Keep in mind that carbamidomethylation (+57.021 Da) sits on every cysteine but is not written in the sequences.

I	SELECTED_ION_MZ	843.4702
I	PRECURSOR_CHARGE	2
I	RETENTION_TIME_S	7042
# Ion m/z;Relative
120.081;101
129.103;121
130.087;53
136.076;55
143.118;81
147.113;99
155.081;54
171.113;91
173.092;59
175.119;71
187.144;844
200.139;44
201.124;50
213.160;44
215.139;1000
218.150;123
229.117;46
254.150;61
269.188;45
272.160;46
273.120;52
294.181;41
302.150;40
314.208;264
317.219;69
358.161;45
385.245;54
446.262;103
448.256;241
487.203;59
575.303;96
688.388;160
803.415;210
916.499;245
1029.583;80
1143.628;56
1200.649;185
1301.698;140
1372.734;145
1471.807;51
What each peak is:
- y1 +K, 147.113
- y2 +A, 218.150
- y3 +V, 317.219
- y4 +E, 446.262
- y5 +E, 575.303
- y6 +L, 688.388
- y7 +D, 803.415
- y8 +L, 916.499
- y9 +L, 1029.583
- y10 +N, 1143.628
- y11 +G, 1200.649
- y12 +T, 1301.698
- y13 +A, 1372.734
- y14 +V, 1471.807
- b2 +TL, 215.139
- b3 +V, 314.208
- b4 +A, 385.245
- y1-H2O, 129.103
- y1-NH3, 130.087
- y2-H2O, 200.139
- y2-NH3, 201.124
- a2, 187.144
- VA-CO internal, 143.118
- AT-H2O internal, 155.081
- VA internal, 171.113
- AT internal, 173.092
- LV internal, 213.160
- LD internal, 229.117
- VAT-H2O internal, 254.150
- VAT internal, 272.160
- TGN internal, 273.120
- DLE internal, 358.161
- DLEE internal, 487.203
Possible peptides:
1. TLVATGNLLDLEEVAK 0.99
Share of listed intensity explained: 89%
Cleavages seen: 14 of 15
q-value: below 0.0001
Organism: Mus musculus
Residues the ladder does not order: T1-L2

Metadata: The material is from Mus musculus. Conditions of this sample: genotype: wild type. Digested with trypsin. MS2 fragmentation method: HCD.